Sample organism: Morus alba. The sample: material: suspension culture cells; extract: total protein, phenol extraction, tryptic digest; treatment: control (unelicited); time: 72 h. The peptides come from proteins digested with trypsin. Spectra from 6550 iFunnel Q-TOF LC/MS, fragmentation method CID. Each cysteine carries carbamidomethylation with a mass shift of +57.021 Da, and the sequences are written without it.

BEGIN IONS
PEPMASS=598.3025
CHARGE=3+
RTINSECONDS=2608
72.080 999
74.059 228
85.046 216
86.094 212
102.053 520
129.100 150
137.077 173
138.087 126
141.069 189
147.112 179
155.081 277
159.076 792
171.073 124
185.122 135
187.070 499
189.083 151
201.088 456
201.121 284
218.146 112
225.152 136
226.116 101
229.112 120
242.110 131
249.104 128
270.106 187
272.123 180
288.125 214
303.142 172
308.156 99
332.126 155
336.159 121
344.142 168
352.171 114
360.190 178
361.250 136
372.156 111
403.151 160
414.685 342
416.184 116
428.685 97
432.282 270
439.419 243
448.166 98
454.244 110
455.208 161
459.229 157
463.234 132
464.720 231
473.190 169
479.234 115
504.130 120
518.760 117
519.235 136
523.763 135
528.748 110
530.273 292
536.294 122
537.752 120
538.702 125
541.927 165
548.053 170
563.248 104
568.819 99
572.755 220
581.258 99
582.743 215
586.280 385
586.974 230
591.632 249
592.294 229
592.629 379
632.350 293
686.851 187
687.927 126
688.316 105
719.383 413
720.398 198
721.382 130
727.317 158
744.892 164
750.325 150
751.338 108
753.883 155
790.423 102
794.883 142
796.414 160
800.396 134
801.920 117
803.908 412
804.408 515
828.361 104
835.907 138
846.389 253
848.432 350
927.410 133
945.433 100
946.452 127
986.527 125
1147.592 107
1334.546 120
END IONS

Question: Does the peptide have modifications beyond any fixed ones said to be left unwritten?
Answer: No, nothing to report.

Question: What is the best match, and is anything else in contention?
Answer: DATDDKVTVESAEATLK - 0.99

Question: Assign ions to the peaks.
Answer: 147.112 y1, 74.059 y1++, 361.250 y3, 432.282 y4, 632.350 y6, 719.383 y7, 848.432 y8, 803.908 y15++, 187.070 b2, 403.151 b4, 846.389 b8, 537.752 b10++, 581.258 b11++, 129.100 y1-H2O, 270.106 b3-H2O, 727.317 b7-H2O, 828.361 b8-H2O, 414.685 b8-H2O++, 464.720 b9-NH3++, 528.748 b10-H2O++, 572.755 b11-NH3++, 159.076 a2, 592.294 precursor-H2O+++, 592.629 precursor-NH3+++, 272.123 int AEA, 72.080 imm. V, 86.094 imm. L/I, 804.408 y15++ isotope

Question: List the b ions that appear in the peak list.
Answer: b2, b4, b8, b10 and b11.